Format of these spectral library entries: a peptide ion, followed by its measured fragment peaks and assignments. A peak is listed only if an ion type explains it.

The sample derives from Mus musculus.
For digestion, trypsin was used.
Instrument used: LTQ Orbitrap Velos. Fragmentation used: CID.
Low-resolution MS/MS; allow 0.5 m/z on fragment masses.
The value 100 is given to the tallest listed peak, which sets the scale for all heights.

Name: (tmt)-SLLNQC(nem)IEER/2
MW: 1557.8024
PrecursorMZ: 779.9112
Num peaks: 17
304.22 40 y2
317.24 16 b1
430.31 18 b2
543.42 28 b3
657.35 21 b4
757.31 44 y5-NH3
770.81 19 p-H2O++
785.43 18 b5
1013.48 33 b6
1016.39 41 y7
1126.57 28 b7
1129.43 41 y8
1242.56 26 y9
1255.61 100 b8
1256.61 15 b8 isotope
1384.62 59 b9
1385.64 11 b9 isotope
Posterior probability: 99%

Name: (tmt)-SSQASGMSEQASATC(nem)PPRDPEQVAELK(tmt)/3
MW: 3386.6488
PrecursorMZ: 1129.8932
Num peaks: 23
376.28 24 y1
489.34 22 y2
689.44 17 y4
804.51 28 y12++
878.42 21 b7
969.08 20 y14++
1094.51 21 b9
1142.61 100 y8
1143.59 38 y8 isotope
1147.48 16 y18++
1222.48 22 b10
1236.56 39 b21++
1255.52 19 y20++
1293.48 22 b11
1300.51 18 b22++
1349.88 36 y22++
1385.72 33 b24++
1393.11 32 y23++
1450.23 73 b25++
1451.57 44 b13
1506.75 48 b26++
1536.35 20 y26++
1780.64 27 b15
Posterior probability: 99%